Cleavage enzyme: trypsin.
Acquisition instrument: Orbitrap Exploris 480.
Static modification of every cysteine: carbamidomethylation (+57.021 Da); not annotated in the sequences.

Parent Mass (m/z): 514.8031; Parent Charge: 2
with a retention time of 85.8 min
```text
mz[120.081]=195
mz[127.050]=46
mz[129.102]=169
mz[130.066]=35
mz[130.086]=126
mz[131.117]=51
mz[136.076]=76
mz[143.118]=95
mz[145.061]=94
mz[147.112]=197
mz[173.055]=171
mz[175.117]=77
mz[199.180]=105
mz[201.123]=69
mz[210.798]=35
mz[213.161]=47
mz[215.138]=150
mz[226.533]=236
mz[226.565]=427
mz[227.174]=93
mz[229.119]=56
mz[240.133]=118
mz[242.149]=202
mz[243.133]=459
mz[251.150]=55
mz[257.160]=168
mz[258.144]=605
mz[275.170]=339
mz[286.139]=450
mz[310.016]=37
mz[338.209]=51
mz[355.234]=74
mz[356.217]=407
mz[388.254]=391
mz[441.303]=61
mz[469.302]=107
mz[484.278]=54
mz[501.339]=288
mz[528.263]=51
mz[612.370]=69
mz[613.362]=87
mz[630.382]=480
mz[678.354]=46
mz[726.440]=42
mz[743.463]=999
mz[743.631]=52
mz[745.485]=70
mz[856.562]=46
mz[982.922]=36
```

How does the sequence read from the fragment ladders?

For precursor m/z 514.8031 and charge 2+: neutral mass 1027.592 Da.

y ladder, read from the C-terminal end, beginning with water plus a proton (19.018):
y1 147.112: +128.094 = K
y2 275.170: +128.058 = Q
y3 388.254: +113.084 = L/I
y4 501.339: +113.085 = L/I
y5 630.382: +129.043 = E
y6 743.463: +113.081 = L/I
The whole peptide (MH+) lies 285.14 above the last y ion, matching tentatively E + R, or V + W, order unknown

The b series goes from the N-terminus, and its starting value is a proton (1.007):
b2 173.055: +172.048 = tentatively D + G, order unknown
b3 286.139: +113.084 = L/I
b5 528.263: +242.124 = tentatively E + L/I, or K + N, order unknown

The steps fix [gap 172.048]LLELLQK, where a mass stands for residues that they leave open. L = Leu or Ile.

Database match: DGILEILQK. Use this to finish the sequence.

DG accounts for the 172.048 gap (calc. 172.048).
Total: 1027.591 Da calculated, 1027.592 Da from the precursor.

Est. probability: 99%
Fragment ions:
743.463	y6
258.144	a3
630.382	y5
243.133	int LE
286.139	b3
356.217	int ILE
388.254	y3
275.170	y2
501.339	y4
242.149	int LQ
147.112	y1
173.055	b2
129.102	y1-H2O
257.160	y2-H2O
215.138	int LE-CO
130.086	y1-NH3
469.302	int ILEI
199.180	int IL-CO
145.061	a2
227.174	int IL
613.362	y5-NH3
355.234	int ILQ
612.370	y5-H2O
484.278	int EILQ
338.209	int ILE-H2O
528.263	b5
726.440	y6-NH3